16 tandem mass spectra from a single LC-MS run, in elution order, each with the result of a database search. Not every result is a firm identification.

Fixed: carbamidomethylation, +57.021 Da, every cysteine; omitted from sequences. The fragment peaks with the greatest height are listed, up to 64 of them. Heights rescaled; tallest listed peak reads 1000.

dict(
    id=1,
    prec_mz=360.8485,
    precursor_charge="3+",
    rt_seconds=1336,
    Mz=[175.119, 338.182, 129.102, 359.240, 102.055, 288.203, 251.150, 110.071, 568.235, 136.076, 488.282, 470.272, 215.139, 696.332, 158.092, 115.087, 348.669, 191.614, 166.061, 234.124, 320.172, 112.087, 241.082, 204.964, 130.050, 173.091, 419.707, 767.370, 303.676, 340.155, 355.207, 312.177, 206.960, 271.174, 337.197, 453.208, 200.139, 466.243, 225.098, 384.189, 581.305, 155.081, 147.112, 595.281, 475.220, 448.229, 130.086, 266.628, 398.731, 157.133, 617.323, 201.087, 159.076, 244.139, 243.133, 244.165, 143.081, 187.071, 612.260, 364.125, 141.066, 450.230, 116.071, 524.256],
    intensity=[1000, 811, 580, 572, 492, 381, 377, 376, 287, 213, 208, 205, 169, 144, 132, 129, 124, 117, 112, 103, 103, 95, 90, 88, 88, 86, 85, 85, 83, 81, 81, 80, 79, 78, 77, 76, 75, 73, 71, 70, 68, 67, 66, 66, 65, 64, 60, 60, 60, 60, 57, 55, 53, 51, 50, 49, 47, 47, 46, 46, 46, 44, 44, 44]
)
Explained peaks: 102.055 -> E immonium | 112.087 -> R-17 immonium | 136.076 -> Y immonium | 158.092 -> y1-17 | 175.119 -> y1 | 215.139 -> a2 | 243.133 -> b2 | 271.174 -> int. AAK | 320.172 -> y2-18 | 338.182 -> y2 | 340.155 -> y5-17^2 | 348.669 -> y5^2 | 384.189 -> y6^2 | 419.707 -> y7^2 | 453.208 -> y3 | 475.220 -> y8-18^2 | 568.235 -> y4 | 696.332 -> y5 | 767.370 -> y6
Possible sequences:
1) LEAAKDDYR | 99%

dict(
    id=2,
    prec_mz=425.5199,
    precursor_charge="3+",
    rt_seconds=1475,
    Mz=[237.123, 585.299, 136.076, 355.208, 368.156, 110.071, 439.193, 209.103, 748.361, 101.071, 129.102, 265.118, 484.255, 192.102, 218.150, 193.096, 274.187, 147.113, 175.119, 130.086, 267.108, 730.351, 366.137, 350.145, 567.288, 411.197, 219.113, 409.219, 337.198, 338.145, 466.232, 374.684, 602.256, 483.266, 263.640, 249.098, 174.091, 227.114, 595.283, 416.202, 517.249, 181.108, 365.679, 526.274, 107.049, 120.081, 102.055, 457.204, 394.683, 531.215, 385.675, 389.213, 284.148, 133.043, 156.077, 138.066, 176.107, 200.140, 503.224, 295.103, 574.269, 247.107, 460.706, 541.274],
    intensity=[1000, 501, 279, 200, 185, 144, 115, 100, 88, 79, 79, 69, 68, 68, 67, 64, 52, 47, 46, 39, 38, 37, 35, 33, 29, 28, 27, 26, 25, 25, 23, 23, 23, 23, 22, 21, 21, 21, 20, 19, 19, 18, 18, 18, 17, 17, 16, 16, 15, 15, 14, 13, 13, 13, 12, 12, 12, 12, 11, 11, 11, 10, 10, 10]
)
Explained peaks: 102.055 -> E immonium | 110.071 -> H immonium | 133.043 -> a1 | 175.119 -> y1 | 263.640 -> y4^2 | 274.187 -> y2 | 389.213 -> y3 | 526.274 -> y4
Possible sequences:
1) CGSSEDLHDVR | 90%

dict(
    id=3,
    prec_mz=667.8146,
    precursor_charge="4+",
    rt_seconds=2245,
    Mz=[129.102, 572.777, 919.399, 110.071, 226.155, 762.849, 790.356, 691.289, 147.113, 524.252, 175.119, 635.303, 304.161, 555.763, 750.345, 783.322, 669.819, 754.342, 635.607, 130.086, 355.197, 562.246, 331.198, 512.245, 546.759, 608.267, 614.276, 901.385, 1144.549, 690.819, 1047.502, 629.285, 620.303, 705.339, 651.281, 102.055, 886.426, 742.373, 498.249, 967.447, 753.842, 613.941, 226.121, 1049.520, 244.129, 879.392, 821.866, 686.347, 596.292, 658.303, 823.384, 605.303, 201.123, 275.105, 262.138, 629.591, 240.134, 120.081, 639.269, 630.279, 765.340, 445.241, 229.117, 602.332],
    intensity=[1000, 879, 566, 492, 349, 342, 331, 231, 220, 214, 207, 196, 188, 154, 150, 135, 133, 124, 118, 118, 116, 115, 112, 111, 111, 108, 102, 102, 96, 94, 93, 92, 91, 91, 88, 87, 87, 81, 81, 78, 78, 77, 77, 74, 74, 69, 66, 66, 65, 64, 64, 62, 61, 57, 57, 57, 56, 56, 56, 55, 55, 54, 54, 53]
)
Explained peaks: 102.055 -> E immonium | 110.071 -> H immonium | 175.119 -> y1 | 201.123 -> int. IS | 226.121 -> b2-18 | 226.155 -> int. PK | 229.117 -> int. VE | 244.129 -> b2 | 304.161 -> y2 | 355.197 -> int. PKE | 512.245 -> b10^2 | 524.252 -> y8^2 | 546.759 -> b11-18^2 | 555.763 -> b11^2 | 562.246 -> y4 | 572.777 -> y9^2 | 596.292 -> b12-18^2 | 605.303 -> b12^2 | 629.285 -> b6 | 669.819 -> b13^2 | 691.289 -> y5 | 705.339 -> b14^2 | 742.373 -> b7 | 753.842 -> b15-18^2 | 754.342 -> b15-17^2 | 762.849 -> b15^2 | 790.356 -> y6 | 823.384 -> y14^2 | 886.426 -> b9 | 901.385 -> y7-18 | 919.399 -> y7 | 1047.502 -> y8 | 1144.549 -> y9
Possible sequences:
1) KDNAEAISGHSVEADPKEVEEEER | 99%

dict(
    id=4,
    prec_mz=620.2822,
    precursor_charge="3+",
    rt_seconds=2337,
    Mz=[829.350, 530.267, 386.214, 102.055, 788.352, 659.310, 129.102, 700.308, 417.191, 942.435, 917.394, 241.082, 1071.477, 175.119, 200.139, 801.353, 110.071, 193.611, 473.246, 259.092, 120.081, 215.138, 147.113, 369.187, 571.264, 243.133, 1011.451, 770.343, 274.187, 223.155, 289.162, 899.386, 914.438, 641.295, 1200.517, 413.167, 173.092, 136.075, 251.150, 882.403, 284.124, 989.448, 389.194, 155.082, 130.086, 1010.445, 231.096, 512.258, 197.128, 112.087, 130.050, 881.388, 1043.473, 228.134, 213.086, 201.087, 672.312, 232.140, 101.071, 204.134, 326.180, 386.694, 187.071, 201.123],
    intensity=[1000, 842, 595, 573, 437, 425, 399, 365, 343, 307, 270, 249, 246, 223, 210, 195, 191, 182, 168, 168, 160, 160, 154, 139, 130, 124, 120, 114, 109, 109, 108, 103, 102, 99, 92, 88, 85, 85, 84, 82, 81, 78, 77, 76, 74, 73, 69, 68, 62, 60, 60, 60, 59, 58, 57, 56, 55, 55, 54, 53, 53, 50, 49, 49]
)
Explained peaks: 102.055 -> E immonium | 112.087 -> R-17 immonium | 155.082 -> int. PG | 175.119 -> y1 | 187.071 -> int. GE | 193.611 -> y4^2 | 215.138 -> int. EL-28 | 231.096 -> int. EE-28 | 232.140 -> y2 | 241.082 -> int. EE-18 | 243.133 -> int. EL | 259.092 -> int. EE | 284.124 -> int. EPG | 289.162 -> y3 | 369.187 -> y4-17 | 386.214 -> y4 | 389.194 -> a3 | 413.167 -> int. EPGE | 417.191 -> b3 | 473.246 -> y5 | 512.258 -> y6-18 | 530.267 -> y6 | 571.264 -> b5 | 641.295 -> y7-18 | 659.310 -> y7 | 672.312 -> a6 | 700.308 -> b6 | 770.343 -> y8-18 | 788.352 -> y8 | 801.353 -> a7 | 829.350 -> b7 | 899.386 -> y9-18 | 914.438 -> a8 | 917.394 -> y9 | 942.435 -> b8 | 1071.477 -> b9 | 1200.517 -> b10
Possible sequences:
1) RMEPGEELEEEGSPGGR | 99%

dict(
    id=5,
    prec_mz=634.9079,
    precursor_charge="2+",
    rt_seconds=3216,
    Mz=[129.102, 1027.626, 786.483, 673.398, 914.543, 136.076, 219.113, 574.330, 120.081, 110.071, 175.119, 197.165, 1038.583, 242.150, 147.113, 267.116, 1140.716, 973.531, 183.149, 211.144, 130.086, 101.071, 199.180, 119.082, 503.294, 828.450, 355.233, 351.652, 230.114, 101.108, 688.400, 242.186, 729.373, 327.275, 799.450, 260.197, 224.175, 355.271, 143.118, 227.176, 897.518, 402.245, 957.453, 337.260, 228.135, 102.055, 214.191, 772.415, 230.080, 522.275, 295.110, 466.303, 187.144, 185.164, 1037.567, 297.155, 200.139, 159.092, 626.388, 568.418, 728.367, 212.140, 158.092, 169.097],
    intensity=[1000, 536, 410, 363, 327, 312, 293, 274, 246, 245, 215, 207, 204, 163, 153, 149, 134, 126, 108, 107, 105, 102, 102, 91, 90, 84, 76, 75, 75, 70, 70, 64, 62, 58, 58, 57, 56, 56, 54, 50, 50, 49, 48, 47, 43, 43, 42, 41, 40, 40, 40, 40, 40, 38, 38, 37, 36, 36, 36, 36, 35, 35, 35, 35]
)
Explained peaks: 101.071 -> Q immonium | 101.108 -> a1 | 158.092 -> y1-17 | 175.119 -> y1 | 214.191 -> a2 | 224.175 -> b2-18 | 228.135 -> int. GAV | 230.114 -> int. ATG | 242.186 -> b2 | 327.275 -> a3 | 337.260 -> b3-18 | 355.233 -> int. ILQ | 355.271 -> b3 | 402.245 -> y4 | 466.303 -> b4-17 | 503.294 -> y5 | 574.330 -> y6 | 626.388 -> precursor-17^2 | 673.398 -> y7 | 786.483 -> y8 | 897.518 -> y9-17 | 914.543 -> y9 | 1027.626 -> y10 | 1140.716 -> y11
Possible sequences:
1) KILQLVATGAVR | 99%

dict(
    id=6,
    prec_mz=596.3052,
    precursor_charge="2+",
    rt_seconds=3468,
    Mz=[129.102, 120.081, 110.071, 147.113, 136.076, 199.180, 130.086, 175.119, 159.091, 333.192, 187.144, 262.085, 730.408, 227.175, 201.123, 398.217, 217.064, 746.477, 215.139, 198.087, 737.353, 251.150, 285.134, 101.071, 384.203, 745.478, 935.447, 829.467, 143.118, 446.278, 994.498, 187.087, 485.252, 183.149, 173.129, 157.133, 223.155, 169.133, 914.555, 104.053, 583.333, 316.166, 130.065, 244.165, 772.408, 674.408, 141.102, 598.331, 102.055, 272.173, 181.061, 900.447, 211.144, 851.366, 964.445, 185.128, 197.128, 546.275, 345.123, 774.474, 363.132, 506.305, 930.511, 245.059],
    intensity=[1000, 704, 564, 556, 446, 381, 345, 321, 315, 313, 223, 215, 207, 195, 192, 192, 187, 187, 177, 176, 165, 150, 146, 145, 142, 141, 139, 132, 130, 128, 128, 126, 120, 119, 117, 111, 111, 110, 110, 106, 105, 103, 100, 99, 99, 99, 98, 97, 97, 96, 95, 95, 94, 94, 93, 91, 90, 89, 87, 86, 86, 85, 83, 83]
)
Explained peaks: 104.053 -> M immonium | 110.071 -> H immonium | 120.081 -> F immonium | 129.102 -> y1-18 | 130.086 -> y1-17 | 147.113 -> y1 | 159.091 -> W immonium | 198.087 -> b2-64 | 245.059 -> b2-17 | 262.085 -> b2 | 316.166 -> y2-17 | 333.192 -> y2 | 345.123 -> b3-18 | 363.132 -> b3 | 384.203 -> int. VFH | 398.217 -> int. FHI | 446.278 -> y3 | 485.252 -> int. TVFH | 583.333 -> y4 | 730.408 -> y5 | 829.467 -> y6 | 930.511 -> y7
Possible sequences:
1) M(ox)NTVFHIWK | 99%

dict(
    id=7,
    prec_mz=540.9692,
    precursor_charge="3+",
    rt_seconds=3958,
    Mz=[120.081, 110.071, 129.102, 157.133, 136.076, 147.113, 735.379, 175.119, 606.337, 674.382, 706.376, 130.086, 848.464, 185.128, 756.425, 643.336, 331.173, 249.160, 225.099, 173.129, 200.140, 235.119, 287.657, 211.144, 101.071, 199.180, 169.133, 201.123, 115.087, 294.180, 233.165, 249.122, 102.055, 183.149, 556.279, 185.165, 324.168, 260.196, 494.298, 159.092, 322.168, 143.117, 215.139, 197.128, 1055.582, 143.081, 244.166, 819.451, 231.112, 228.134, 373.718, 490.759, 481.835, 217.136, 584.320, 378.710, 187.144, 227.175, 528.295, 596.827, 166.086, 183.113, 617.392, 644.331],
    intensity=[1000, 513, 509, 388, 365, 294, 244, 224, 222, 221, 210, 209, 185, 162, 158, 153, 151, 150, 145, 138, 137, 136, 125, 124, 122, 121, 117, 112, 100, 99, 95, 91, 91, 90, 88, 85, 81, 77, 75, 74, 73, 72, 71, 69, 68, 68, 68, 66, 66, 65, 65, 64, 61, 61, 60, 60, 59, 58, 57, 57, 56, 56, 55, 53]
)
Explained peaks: 110.071 -> H immonium | 120.081 -> F immonium | 129.102 -> y1-18 | 130.086 -> y1-17 | 147.113 -> y1 | 157.133 -> a2 | 185.128 -> b2 | 260.196 -> y2 | 494.298 -> y4 | 528.295 -> y9^2 | 596.827 -> y10^2 | 706.376 -> y6 | 1055.582 -> y9
Possible sequences:
1) ALFPHHVIPDSFLK | 99%

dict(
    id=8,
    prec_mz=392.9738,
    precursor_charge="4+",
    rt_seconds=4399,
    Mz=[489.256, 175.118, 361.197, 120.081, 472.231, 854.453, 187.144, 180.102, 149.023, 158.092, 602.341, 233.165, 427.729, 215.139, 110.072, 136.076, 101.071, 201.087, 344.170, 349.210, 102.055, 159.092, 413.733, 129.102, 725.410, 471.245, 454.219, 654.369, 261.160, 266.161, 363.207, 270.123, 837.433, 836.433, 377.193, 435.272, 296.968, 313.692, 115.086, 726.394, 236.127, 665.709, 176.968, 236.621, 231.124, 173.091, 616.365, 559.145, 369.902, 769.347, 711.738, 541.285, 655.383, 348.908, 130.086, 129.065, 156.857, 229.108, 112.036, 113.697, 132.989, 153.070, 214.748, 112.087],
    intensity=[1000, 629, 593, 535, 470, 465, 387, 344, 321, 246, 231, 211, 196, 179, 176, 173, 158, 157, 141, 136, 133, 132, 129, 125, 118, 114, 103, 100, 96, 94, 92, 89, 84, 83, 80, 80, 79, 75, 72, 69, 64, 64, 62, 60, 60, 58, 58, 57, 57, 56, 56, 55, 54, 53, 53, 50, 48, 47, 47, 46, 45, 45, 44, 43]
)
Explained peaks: 101.071 -> Q immonium | 102.055 -> E immonium | 110.072 -> H immonium | 112.087 -> R-17 immonium | 120.081 -> F immonium | 158.092 -> y1-17 | 159.092 -> W immonium | 173.091 -> int. AE-28 | 175.118 -> y1 | 201.087 -> int. AE | 233.165 -> int. FL-28 | 236.621 -> y3-17^2 | 261.160 -> int. FL | 266.161 -> b2 | 344.170 -> y2-17 | 361.197 -> y2 | 363.207 -> b6^2 | 377.193 -> b3-17 | 413.733 -> y6-18^2 | 427.729 -> b7^2 | 471.245 -> y3-18 | 472.231 -> y3-17 | 489.256 -> y3 | 541.285 -> b4 | 602.341 -> y4 | 654.369 -> b5 | 725.410 -> b6 | 836.433 -> b7-18 | 837.433 -> b7-17 | 854.453 -> b7
Possible sequences:
1) KHQFLAEILQWR | 99%

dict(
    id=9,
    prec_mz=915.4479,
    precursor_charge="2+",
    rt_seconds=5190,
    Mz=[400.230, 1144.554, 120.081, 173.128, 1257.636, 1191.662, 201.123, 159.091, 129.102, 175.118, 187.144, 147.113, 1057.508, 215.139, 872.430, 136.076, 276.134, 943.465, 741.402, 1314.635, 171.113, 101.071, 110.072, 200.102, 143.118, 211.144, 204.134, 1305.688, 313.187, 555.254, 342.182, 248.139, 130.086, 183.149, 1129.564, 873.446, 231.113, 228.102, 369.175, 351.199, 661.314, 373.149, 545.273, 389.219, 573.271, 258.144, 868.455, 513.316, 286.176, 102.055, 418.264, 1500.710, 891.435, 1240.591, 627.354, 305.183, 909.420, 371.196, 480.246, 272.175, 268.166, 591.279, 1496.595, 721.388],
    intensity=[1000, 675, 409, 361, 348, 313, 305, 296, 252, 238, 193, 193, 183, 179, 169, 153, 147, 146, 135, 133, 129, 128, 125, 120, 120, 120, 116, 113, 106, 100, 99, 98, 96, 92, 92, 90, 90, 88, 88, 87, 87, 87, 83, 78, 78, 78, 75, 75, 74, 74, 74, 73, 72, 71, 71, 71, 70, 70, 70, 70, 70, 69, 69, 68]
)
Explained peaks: 101.071 -> Q immonium | 102.055 -> E immonium | 159.091 -> W immonium | 173.128 -> a2 | 175.118 -> y1 | 183.149 -> int. IP-28 | 201.123 -> b2 | 211.144 -> int. IP | 369.175 -> b4-18 | 373.149 -> int. EGW | 400.230 -> y3 | 513.316 -> y4 | 545.273 -> a5 | 555.254 -> b5-18 | 573.271 -> b5 | 627.354 -> y5 | 741.402 -> y6 | 872.430 -> y7 | 943.465 -> y8 | 1057.508 -> y9 | 1144.554 -> y10 | 1240.591 -> y11-17 | 1257.636 -> y11 | 1500.710 -> y13
Possible sequences:
1) SLEGWLSNAMNNIPQR | 90%
Probable co-eluting peptide: QFLQGQNFFLQEFGK (2+, m/z 915.96): 147.113 -> y1 | 204.134 -> y2 | 276.134 -> b2 | 351.199 -> y3 | 389.219 -> b3 | 480.246 -> y4 | 721.388 -> y6 | 868.455 -> y7 | 1129.564 -> y9 | 1314.635 -> y11

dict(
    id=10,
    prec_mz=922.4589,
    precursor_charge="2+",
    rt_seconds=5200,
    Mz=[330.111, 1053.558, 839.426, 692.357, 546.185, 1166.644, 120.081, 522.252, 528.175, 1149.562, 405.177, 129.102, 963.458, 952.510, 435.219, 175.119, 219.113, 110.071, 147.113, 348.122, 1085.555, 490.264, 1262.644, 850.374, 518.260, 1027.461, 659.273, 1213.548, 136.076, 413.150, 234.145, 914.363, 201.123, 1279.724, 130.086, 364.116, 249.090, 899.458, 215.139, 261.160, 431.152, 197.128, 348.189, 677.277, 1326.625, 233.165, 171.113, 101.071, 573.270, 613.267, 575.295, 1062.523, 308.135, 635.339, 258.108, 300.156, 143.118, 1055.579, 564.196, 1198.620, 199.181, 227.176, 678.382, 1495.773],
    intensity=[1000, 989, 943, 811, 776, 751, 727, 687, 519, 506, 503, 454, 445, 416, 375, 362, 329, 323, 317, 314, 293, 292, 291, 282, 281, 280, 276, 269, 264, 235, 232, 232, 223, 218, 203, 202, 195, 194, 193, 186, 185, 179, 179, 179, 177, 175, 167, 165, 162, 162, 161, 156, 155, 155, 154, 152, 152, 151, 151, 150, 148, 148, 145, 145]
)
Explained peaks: 120.081 -> F immonium | 129.102 -> y1-18 | 130.086 -> y1-17 | 143.118 -> int. GL-28 | 147.113 -> y1 | 171.113 -> int. GL | 197.128 -> int. IT-18 | 199.181 -> int. II-28 | 201.123 -> int. LS | 215.139 -> int. IT | 227.176 -> int. II | 233.165 -> int. LF-28 | 234.145 -> y2 | 249.090 -> int. M(ox)T | 261.160 -> int. LF | 330.111 -> b3-18 | 348.122 -> b3 | 348.189 -> y3 | 364.116 -> int. M(ox)TD | 435.219 -> y4 | 522.252 -> y5 | 546.185 -> b5-18 | 564.196 -> b5 | 635.339 -> y6 | 659.273 -> b6-18 | 677.277 -> b6 | 692.357 -> y7 | 839.426 -> y8 | 952.510 -> y9 | 1053.558 -> y10 | 1166.644 -> y11 | 1279.724 -> y12
Possible sequences:
1) EAM(ox)TDIITLFGLSSNSK at M+1 | 90%

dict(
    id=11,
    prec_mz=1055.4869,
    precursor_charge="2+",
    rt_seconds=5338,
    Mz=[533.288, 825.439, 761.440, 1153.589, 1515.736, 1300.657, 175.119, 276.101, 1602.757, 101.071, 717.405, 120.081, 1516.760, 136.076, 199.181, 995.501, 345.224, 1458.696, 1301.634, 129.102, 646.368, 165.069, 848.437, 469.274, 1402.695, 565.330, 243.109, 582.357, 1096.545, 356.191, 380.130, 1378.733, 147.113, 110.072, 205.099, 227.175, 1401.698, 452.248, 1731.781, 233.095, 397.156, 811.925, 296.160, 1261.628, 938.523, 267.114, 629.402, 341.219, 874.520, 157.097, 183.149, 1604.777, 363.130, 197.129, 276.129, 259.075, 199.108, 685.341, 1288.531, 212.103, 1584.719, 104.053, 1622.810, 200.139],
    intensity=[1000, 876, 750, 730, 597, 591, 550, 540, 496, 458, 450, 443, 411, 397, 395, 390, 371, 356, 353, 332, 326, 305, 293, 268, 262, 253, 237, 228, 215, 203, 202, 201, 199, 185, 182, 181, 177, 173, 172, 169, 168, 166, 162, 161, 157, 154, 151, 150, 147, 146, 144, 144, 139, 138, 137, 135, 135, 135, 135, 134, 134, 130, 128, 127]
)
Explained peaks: 101.071 -> Q immonium | 104.053 -> M immonium | 120.081 -> F immonium | 175.119 -> y1 | 205.099 -> a2 | 233.095 -> b2 | 276.101 -> int. M(ox)Q | 345.224 -> y3 | 363.130 -> int. M(ox)QS | 380.130 -> b3 | 533.288 -> y5 | 646.368 -> y6 | 717.405 -> y7 | 848.437 -> y8 | 995.501 -> y9 | 1096.545 -> y10 | 1153.589 -> y11 | 1300.657 -> y12 | 1401.698 -> y13 | 1402.695 -> y13 M+1 | 1458.696 -> y14 | 1515.736 -> y15 | 1602.757 -> y16
Possible sequences:
1) TMM(ox)QSGGTFGTFMAIGMGIR | 95%

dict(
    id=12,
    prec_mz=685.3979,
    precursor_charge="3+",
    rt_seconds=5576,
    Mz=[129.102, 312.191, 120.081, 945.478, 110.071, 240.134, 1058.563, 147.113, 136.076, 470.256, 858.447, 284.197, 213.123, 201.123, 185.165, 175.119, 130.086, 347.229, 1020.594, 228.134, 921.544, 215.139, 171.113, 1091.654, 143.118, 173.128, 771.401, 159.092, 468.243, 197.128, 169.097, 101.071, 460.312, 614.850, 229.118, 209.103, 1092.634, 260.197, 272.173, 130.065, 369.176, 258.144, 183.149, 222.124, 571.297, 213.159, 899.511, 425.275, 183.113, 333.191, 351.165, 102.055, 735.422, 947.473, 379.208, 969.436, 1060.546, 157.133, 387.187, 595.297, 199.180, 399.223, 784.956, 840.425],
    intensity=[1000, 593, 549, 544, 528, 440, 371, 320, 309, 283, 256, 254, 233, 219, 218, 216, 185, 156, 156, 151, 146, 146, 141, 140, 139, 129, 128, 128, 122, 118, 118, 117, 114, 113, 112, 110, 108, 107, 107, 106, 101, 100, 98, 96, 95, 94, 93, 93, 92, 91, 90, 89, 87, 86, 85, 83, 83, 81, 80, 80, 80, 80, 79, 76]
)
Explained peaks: 101.071 -> Q immonium | 102.055 -> a1 | 110.071 -> H immonium | 129.102 -> y1-18 | 130.086 -> y1-17 | 136.076 -> Y immonium | 147.113 -> y1 | 240.134 -> b2-18 | 258.144 -> b2 | 260.197 -> y2 | 284.197 -> int. AVL | 347.229 -> y3 | 369.176 -> b3-18 | 379.208 -> int. AVAH | 387.187 -> b3 | 399.223 -> int. EVVA | 460.312 -> y4 | 468.243 -> b4-18 | 614.850 -> y11^2 | 735.422 -> y14^2 | 784.956 -> y15^2 | 921.544 -> y8 | 1020.594 -> y9 | 1091.654 -> y10
Possible sequences:
1) EKEVVAVAHAVYQAVLSLK | 90%

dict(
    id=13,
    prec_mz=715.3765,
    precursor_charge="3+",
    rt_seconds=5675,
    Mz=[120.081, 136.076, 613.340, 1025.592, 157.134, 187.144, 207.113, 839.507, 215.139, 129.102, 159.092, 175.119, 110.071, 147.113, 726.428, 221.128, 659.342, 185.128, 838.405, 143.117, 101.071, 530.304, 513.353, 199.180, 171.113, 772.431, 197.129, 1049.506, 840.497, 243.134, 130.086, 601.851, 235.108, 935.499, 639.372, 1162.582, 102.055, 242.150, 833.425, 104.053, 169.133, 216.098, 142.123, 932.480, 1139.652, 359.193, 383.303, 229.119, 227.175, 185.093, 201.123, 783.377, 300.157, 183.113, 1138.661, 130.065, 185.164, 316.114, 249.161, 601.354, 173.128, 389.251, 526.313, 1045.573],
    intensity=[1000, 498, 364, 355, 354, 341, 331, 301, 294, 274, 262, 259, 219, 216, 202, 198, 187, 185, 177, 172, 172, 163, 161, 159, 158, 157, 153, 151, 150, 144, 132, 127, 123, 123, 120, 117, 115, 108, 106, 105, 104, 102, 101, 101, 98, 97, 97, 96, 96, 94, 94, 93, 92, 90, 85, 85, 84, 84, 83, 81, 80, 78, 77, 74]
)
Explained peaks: 101.071 -> Q immonium | 102.055 -> E immonium | 110.071 -> H immonium | 120.081 -> F immonium | 159.092 -> W immonium | 175.119 -> y1 | 187.144 -> a2 | 197.129 -> b2-18 | 215.139 -> b2 | 316.114 -> int. DEA | 389.251 -> y3 | 526.313 -> y4 | 613.340 -> y5 | 726.428 -> y6 | 839.507 -> y7 | 1025.592 -> y8 | 1138.661 -> y9
Possible sequences:
1) LTFNSQDEALWLISHLTR | 99%

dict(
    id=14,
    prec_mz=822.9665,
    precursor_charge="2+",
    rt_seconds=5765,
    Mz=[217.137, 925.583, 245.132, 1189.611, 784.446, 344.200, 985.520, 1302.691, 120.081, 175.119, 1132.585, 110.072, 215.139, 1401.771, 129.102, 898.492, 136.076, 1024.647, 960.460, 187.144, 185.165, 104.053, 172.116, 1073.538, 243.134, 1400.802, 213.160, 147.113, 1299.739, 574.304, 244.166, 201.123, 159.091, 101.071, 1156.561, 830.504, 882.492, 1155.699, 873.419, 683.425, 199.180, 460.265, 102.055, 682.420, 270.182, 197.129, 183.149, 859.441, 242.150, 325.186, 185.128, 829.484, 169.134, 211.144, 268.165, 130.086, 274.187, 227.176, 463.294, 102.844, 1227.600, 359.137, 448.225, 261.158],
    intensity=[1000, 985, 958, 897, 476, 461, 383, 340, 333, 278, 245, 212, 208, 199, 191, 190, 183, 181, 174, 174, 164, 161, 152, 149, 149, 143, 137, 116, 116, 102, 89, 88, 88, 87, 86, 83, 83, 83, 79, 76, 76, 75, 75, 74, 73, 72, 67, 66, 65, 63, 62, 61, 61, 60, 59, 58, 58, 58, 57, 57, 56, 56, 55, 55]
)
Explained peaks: 101.071 -> Q immonium | 104.053 -> M immonium | 175.119 -> y1 | 217.137 -> a2 | 245.132 -> b2 | 463.294 -> y8^2 | 925.583 -> y8 | 1024.647 -> y9 | 1155.699 -> y10 | 1299.739 -> y12 | 1400.802 -> y13
Possible sequences:
1) MITGSMVPLLQVISR | 90%
Probable co-eluting peptide: MIVLGFSNPINWVR (2+, m/z 823.45): 274.187 -> y2 | 344.200 -> b3 | 460.265 -> y3 | 784.446 -> y6 | 898.492 -> y7 | 985.520 -> y8 | 1132.585 -> y9 | 1189.611 -> y10 | 1302.691 -> y11 | 1401.771 -> y12

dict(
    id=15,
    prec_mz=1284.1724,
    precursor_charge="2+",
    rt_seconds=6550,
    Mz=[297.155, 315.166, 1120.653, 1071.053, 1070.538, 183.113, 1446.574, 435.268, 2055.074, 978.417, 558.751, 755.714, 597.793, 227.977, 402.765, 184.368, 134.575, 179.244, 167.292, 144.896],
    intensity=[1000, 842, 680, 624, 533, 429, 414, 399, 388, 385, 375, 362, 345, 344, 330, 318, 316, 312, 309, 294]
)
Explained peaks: 183.113 -> b2-18 | 297.155 -> b3-18 | 315.166 -> b3 | 435.268 -> y3 | 1070.538 -> y19^2 | 1120.653 -> y10
Possible sequences:
1) VTNIPQGM(ox)VTDQFGMIGLLTFIR | 60%

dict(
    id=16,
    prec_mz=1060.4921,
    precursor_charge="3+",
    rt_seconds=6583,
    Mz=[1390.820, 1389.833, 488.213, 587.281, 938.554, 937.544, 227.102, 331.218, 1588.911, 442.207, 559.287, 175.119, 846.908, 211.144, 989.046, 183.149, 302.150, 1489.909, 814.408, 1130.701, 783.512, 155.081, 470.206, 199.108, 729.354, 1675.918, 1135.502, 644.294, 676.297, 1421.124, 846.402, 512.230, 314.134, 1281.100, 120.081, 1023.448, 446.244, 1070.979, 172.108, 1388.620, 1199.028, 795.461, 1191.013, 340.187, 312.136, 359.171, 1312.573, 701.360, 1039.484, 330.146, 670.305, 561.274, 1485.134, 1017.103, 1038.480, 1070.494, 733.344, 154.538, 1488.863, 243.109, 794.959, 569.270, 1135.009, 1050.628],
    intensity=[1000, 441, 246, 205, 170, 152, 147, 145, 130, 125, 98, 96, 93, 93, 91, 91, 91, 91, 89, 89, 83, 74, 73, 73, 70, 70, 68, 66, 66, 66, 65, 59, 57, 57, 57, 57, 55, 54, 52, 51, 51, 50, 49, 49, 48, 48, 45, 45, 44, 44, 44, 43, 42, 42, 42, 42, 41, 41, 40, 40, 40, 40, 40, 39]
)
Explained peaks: 120.081 -> F immonium | 175.119 -> y1 | 183.149 -> a2 | 211.144 -> b2 | 330.146 -> y5-17^2 | 331.218 -> y2 | 340.187 -> b3 | 446.244 -> y3 | 512.230 -> y8^2 | 561.274 -> y4 | 670.305 -> b6 | 676.297 -> y5 | 814.408 -> y15-64^2 | 846.402 -> y15^2 | 846.908 -> y15^2 M+1 | 1023.448 -> y8 | 1070.494 -> y18^2 | 1135.009 -> y19^2 | 1135.502 -> y19^2 M+1 | 1199.028 -> y20^2
Possible sequences:
1) LPESENLQEFWDNLIGGVDM(ox)VTDDDRR | 99%

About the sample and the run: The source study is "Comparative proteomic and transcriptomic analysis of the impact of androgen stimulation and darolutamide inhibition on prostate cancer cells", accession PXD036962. Organism: Homo sapiens. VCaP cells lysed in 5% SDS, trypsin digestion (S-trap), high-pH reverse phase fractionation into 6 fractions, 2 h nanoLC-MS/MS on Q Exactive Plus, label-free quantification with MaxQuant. Sample conditions: strain: VCaP; material: prostate cancer cell line. For digestion, trypsin was used. The peptide ions were fragmented by HCD; the mass spectrometer was Q Exactive Plus.